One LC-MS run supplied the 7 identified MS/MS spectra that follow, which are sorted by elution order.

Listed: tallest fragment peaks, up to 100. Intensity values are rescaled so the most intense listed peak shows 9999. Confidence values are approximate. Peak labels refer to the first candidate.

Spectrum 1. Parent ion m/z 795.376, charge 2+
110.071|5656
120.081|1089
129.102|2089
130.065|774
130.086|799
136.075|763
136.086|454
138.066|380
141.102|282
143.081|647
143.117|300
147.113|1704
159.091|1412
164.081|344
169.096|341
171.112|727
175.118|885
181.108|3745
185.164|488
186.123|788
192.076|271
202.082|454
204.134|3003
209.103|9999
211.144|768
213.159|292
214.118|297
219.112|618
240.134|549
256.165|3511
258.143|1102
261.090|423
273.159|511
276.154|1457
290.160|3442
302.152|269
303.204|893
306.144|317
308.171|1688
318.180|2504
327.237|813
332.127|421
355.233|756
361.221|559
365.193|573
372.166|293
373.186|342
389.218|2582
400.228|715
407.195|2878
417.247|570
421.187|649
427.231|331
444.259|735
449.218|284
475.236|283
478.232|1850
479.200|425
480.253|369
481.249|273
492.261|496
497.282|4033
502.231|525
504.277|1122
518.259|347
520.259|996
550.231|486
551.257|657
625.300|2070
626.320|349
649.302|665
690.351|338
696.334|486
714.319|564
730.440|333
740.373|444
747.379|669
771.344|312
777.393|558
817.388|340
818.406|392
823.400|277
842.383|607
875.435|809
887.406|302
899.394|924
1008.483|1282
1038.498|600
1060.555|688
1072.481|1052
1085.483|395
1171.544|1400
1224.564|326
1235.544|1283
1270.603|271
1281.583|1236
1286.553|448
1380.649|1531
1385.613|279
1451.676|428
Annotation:
209.10 b_2+
110.07 H immonium
181.11 a_2+
290.16 b_3-H2O+
204.13 y_2+
129.10 y_1-H2O+
147.11 y_1+
308.17 b_3+
1380.65 y_14+
159.09 W immonium
1281.58 y_13+
504.28 y_5+
899.39 b_10+
303.20 y_3+
875.44 y_9+
130.09 y_1-NH3+
186.12 y_2-H2O+
136.08 Y immonium
171.11 int AV
747.38 y_7+
551.26 b_6+
842.38 b_9+
1038.50 y_10+
365.19 b_4+
417.25 y_4+
714.32 b_7+
202.08 int SN
1286.55 b_13+
1451.68 y_15+
1085.48 b_11+
818.41 y_8+
690.35 y_6+
1224.56 y_12+
771.34 b_8+
143.12 int AV-CO
214.12 int NV
372.17 int GAGW
1385.61 b_14+
Peptide: HAVGGEYGAGWSNVGK as its M+1 isotope (0.99)
Molecular formula: C70H101N21O22 | Bond coverage: 14 of 15 | Measured neutral mass: 1588.737 Da (M+1 peak)

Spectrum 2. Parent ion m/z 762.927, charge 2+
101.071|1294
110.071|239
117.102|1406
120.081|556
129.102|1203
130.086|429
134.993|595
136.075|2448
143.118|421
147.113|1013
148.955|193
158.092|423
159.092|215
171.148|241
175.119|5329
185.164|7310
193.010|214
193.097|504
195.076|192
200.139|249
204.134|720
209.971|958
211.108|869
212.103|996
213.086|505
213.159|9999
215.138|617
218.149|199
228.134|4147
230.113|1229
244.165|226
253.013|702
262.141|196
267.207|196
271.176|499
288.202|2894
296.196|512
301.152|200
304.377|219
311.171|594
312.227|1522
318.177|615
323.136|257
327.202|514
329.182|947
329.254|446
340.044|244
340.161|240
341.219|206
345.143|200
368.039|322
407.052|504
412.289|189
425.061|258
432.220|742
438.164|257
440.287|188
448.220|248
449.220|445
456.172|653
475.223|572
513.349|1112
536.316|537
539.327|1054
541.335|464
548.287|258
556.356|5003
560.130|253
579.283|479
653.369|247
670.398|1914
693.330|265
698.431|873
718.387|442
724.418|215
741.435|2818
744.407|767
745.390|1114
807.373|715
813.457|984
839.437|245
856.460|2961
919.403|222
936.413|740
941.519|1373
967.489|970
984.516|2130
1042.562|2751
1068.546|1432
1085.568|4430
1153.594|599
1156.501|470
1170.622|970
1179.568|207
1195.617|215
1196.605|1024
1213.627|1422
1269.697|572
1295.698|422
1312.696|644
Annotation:
213.16 b_2+
185.16 a_2+
175.12 y_1+
556.36 y_4+
1085.57 y_9+
228.13 int VQ
856.46 y_7+
288.20 y_2+
741.44 y_6+
984.52 y_8+
670.40 y_5+
312.23 b_3+
1068.55 y_9-NH3+
1213.63 y_10+
101.07 Q immonium
230.11 int QT
539.33 y_4-NH3+
1196.61 y_10-NH3+
212.10 int NP
967.49 y_8-NH3+
329.18 int VQT
1312.70 y_11+
311.17 int VQT-H2O
327.20 int VVQ
271.18 y_2-NH3+
541.34 b_5+
158.09 y_1-NH3+
200.14 int VQ-CO
653.37 y_5-NH3+
839.44 y_7-NH3+
1195.62 y_10-H2O+
412.29 a_4+
440.29 b_4+
Peptide: LVVQTQDANPK[+43.0058]IR (0.90)
Molecular formula: C65H113N21O21 | Bond coverage: 10 of 12 | Measured neutral mass: 1523.839 Da

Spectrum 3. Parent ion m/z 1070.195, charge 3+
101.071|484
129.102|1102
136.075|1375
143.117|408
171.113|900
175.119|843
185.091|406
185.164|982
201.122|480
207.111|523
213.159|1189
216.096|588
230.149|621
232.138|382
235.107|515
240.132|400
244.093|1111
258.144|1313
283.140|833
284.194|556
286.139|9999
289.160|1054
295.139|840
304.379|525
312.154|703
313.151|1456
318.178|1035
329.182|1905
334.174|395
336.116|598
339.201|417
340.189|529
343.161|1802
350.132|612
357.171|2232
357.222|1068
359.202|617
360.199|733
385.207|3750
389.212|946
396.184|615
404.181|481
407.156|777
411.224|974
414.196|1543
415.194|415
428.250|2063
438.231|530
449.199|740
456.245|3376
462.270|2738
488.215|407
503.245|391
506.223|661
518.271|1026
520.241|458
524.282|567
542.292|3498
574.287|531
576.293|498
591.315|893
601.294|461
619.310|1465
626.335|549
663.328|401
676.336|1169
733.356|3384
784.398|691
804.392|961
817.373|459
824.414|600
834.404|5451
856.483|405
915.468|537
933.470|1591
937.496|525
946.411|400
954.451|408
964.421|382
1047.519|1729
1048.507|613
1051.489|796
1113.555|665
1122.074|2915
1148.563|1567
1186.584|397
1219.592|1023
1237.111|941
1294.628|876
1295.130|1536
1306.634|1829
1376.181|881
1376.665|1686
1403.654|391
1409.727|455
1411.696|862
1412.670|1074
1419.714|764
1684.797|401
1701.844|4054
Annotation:
286.14 b_3+
834.40 y_10+
1701.84 y_19+
385.21 b_4+
542.29 int PSQTK
733.36 y_9+
456.25 b_5+
1122.07 y_24++
428.25 a_5+
329.18 int QLS
1306.63 y_15+
1047.52 y_12+
933.47 y_11+
1148.56 y_13+
414.20 int PSQT
1295.13 b_26++ isotope
619.31 b_6+
313.15 int PSQ
136.08 Y immonium
258.14 a_3+
213.16 int IV
676.34 y_8+
289.16 y_3+
518.27 y_6+
1219.59 y_14+
185.16 int IV-CO
1237.11 y_26++
171.11 int VA
591.32 a_6+
1376.18 y_28++
1294.63 b_26++
1411.70 y_29++
175.12 y_1+
295.14 int PSQ-H2O
283.14 int PGQ
1419.71 y_16+
449.20 int VAYD
360.20 y_4+
1113.56 y_24-NH3++
230.15 int TK
350.13 int AYD
216.10 int SQ
284.19 int IVA
915.47 y_20++
438.23 b_5-H2O+
207.11 int AY-CO
235.11 int AY
101.07 Q immonium
201.12 int LS
601.29 b_6-H2O+
817.37 b_8-H2O+
143.12 int VA-CO
185.09 int PS
1684.80 y_19-NH3+
946.41 b_9-H2O+
1186.58 y_25++
334.17 int VAY
232.14 y_2+
964.42 b_9+
Peptide: GDIVAYDTEPSQTKPGQLSATNVTGGTGTAGGR as its M+2 isotope (0.99)
Molecular formula: C133H216N40O52 | Bond coverage: 24 of 32 | Measured neutral mass: 3207.563 Da (M+2 peak)

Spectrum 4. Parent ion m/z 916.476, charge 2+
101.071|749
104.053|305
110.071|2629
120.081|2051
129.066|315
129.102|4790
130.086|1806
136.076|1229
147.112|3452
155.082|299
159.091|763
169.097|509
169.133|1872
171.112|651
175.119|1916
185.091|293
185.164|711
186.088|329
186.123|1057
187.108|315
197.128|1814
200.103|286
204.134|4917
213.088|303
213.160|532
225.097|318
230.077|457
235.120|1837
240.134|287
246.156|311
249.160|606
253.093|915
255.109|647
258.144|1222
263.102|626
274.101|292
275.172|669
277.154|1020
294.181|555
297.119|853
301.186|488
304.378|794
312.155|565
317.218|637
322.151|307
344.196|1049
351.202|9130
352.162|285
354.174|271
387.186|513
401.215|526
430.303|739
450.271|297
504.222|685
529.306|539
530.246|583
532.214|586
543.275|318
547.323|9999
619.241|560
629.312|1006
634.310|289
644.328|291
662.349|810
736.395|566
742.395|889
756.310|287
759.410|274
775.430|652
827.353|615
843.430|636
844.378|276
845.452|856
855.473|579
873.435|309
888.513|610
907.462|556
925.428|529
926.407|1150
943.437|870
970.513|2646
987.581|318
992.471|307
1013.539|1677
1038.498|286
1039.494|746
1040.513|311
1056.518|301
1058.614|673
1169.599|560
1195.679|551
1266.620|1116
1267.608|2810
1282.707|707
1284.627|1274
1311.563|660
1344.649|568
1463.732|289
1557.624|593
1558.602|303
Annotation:
547.32 y_5+
351.20 y_3+
204.13 y_2+
129.10 y_1-H2O+
147.11 y_1+
1267.61 b_12-NH3+
110.07 H immonium
120.08 F immonium
169.13 int PV-CO
235.12 int PH
197.13 int PV
130.09 y_1-NH3+
1284.63 b_12+
926.41 b_9-NH3+
1266.62 b_12-H2O+
186.12 y_2-H2O+
344.20 int PVF
629.31 int PHSHAV
943.44 b_9+
297.12 b_3-H2O+
662.35 y_6+
101.07 a_1+
1039.49 b_10-NH3+
185.16 int VI-CO
1282.71 y_12+
1058.61 y_10+
775.43 y_7+
171.11 int AV
843.43 y_16-NH3++
888.51 y_8+
532.21 b_5-NH3+
530.25 int PHSHA
312.16 int DPV
1169.60 b_11+
619.24 b_6-NH3+
907.46 p-NH3++
1195.68 y_11+
213.16 int VI
925.43 b_9-H2O+
401.22 int PVFG
987.58 y_9+
225.10 int HS
187.11 y_2-NH3+
322.15 int PHS
213.09 int DP
1056.52 b_10+
450.27 y_4+
185.09 int DP-CO
634.31 b_12-NH3++
1463.73 b_14-NH3+
756.31 b_7-NH3+
1038.50 b_10-H2O+
200.10 b_2+
844.38 b_8+
Peptide: QADPHSHAVILDPVFGK as its M+1 isotope (0.99)
Molecular formula: C83H127N23O24 | Bond coverage: 13 of 16 | Measured neutral mass: 1830.937 Da (M+1 peak)

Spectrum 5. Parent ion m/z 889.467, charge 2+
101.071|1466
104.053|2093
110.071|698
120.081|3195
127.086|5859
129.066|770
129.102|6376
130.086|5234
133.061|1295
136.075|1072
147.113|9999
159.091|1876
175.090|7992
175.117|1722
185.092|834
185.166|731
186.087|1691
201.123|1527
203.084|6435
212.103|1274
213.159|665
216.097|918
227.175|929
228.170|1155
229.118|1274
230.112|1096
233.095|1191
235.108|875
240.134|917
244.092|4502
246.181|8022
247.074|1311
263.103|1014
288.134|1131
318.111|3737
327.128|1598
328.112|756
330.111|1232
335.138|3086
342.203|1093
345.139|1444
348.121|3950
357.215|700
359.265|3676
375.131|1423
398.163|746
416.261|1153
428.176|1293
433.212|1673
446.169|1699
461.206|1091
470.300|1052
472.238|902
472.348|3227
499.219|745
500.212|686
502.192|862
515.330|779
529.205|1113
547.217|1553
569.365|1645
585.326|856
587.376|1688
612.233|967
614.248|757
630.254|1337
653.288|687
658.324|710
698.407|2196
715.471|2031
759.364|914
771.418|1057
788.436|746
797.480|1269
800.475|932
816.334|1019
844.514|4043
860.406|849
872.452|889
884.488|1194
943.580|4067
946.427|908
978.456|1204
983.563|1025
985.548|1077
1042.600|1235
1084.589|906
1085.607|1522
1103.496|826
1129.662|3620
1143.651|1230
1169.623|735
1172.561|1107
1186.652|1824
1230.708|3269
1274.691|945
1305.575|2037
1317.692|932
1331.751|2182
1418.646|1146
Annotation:
147.11 y_1+
246.18 y_2+
175.09 a_2+
203.08 b_2+
129.10 y_1-H2O+
130.09 y_1-NH3+
244.09 int DQ
943.58 y_8+
844.51 y_7+
318.11 b_3+
359.27 y_3+
1129.66 y_9+
1230.71 y_10+
472.35 y_4+
1331.75 y_11+
104.05 M immonium
1305.58 b_11+
715.47 y_6+
159.09 W immonium
446.17 b_4+
587.38 y_5+
569.37 y_5-H2O+
327.13 int DQT-H2O
547.22 b_5+
201.12 int VE-CO
101.07 Q immonium
345.14 int DQT
375.13 int MDQ
630.25 b_6-H2O+
247.07 int MD
212.10 int QT-H2O
229.12 int VE
228.17 y_2-H2O+
1418.65 b_12+
288.13 int TW
529.21 b_5-H2O+
230.11 int QT
342.20 int DIL
816.33 b_7-H2O+
227.18 int IL
216.10 int DQ-CO
472.24 int VEKD
185.17 int LV-CO
357.22 int VEK
653.29 b_11++
213.16 int LV
Peptide: AMDQTTWVEKDILVK as its M+1 isotope (0.99)
Molecular formula: C79H129N19O25S | Bond coverage: 13 of 14 | Measured neutral mass: 1776.919 Da (M+1 peak)

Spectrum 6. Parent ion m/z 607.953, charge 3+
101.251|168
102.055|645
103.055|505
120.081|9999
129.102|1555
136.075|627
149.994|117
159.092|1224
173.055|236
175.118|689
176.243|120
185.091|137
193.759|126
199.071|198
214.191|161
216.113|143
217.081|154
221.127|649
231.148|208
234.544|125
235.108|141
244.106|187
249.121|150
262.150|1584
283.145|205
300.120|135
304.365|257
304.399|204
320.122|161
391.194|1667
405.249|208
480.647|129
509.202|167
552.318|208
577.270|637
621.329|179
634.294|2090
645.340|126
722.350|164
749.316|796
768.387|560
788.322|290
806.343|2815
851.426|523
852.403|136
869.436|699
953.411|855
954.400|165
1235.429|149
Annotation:
120.08 F immonium
806.34 y_7+
634.29 y_5+
391.19 y_3+
262.15 y_2+
159.09 W immonium
953.41 y_8+
749.32 y_6+
869.44 b_7+
175.12 y_1+
221.13 int TF-CO
102.06 E immonium
577.27 y_4+
136.08 Y immonium
768.39 b_6+
851.43 b_7-H2O+
788.32 y_7-H2O+
173.06 int GD
552.32 b_4+
405.25 b_3+
199.07 int SE-H2O
244.11 int GW
621.33 b_5-H2O+
320.12 int FGD
214.19 a_2+
217.08 int SE
249.12 int TF
216.11 int GW-CO
235.11 int FS
852.40 b_7-NH3+
Peptide: KIYFSETFGDGWESR (0.99)
Molecular formula: C84H116N20O26 | Bond coverage: 11 of 14 | Measured neutral mass: 1820.837 Da | Cleavage: one end was not made by the enzyme

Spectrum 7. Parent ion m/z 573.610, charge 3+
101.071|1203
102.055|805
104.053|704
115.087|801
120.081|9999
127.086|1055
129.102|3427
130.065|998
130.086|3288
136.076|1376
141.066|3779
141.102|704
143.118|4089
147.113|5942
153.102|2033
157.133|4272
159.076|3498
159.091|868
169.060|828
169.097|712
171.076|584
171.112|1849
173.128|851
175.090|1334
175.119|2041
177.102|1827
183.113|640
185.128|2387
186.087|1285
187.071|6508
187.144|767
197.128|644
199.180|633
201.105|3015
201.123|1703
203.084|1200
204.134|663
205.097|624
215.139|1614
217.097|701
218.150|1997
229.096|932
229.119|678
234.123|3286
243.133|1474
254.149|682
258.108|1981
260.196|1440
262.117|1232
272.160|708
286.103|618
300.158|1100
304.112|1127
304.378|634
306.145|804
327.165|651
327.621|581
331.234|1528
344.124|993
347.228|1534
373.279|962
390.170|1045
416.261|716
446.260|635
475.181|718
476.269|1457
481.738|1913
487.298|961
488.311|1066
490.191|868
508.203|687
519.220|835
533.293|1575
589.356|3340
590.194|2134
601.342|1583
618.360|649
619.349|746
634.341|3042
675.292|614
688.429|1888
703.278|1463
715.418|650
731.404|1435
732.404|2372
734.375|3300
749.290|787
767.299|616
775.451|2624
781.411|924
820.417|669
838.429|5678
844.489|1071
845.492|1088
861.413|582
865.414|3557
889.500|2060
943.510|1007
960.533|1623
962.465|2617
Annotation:
120.08 F immonium
147.11 y_1+
838.43 y_8+
129.10 y_1-H2O+
130.09 y_1-NH3+
234.12 a_2+
634.34 y_6+
218.15 y_2+
201.12 y_2-NH3+
533.29 y_5+
331.23 y_3+
262.12 b_2+
101.07 Q immonium
304.11 int TSD
781.41 y_7+
519.22 b_4+
102.06 E immonium
306.15 int GFT
749.29 b_6-H2O+
272.16 int TLG
104.05 M immonium
254.15 int TLG-H2O
820.42 y_8-H2O+
446.26 y_4+
286.10 int TSD-H2O
767.30 b_6+
Peptide: NFQEM[+15.9949]TLGFTSDIAK as its M+1 isotope (0.99)
Molecular formula: C75H116N18O26S | Bond coverage: 11 of 14 | Measured neutral mass: 1717.808 Da (M+1 peak)

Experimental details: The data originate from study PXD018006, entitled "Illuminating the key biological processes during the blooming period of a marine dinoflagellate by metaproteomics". Sample from Prorocentrum donghaiense. Experimental condition: material: cells (field phytoplankton); setting: coastal sea, dinoflagellate bloom area; extract: tryptic peptides, high-pH reversed-phase fraction. Proteolysis: trypsin. Fragmentation: HCD; instrument: Q Exactive HF.